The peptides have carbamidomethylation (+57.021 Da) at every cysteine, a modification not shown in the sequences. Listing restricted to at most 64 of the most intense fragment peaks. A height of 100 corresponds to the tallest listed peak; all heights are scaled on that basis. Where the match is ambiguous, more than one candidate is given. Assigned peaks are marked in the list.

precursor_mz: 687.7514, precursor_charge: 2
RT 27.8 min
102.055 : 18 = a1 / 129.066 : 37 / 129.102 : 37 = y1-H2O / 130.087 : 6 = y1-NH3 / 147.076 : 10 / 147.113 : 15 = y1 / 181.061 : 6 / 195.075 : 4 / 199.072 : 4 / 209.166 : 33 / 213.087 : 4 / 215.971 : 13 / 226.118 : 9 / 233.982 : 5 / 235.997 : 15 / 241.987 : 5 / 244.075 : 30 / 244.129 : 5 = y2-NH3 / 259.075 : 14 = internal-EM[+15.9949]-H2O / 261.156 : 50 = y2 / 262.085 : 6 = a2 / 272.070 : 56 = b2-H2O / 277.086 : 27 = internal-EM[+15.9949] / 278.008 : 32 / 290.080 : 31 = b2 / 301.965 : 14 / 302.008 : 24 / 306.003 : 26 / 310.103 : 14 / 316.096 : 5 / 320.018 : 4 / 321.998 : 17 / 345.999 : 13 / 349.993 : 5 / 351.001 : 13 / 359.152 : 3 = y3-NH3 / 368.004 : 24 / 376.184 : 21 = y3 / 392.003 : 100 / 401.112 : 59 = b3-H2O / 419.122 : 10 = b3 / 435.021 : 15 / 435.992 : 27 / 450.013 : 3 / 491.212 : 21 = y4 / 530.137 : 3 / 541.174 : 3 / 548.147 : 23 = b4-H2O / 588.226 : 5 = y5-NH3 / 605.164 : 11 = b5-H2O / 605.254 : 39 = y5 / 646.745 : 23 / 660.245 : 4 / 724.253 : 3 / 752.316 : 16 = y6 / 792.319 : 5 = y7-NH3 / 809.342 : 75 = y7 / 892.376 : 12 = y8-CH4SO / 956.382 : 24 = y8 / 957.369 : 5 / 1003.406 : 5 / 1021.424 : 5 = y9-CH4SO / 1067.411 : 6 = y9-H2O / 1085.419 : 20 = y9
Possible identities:
#1 ECEM[+15.9949]GFNDDNK (99%)
Mods: oxidation on M4
Mass error: +1.4 ppm
Precursor neutral mass: 1373.488 Da
Order taken from the database: E1-C2

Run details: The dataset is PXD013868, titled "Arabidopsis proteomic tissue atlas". Taxonomy: Arabidopsis thaliana. The sample: strain: Columbia-0; genotype: wild type. Protein digestion was performed with trypsin. Data were collected with HCD fragmentation on Q Exactive HF.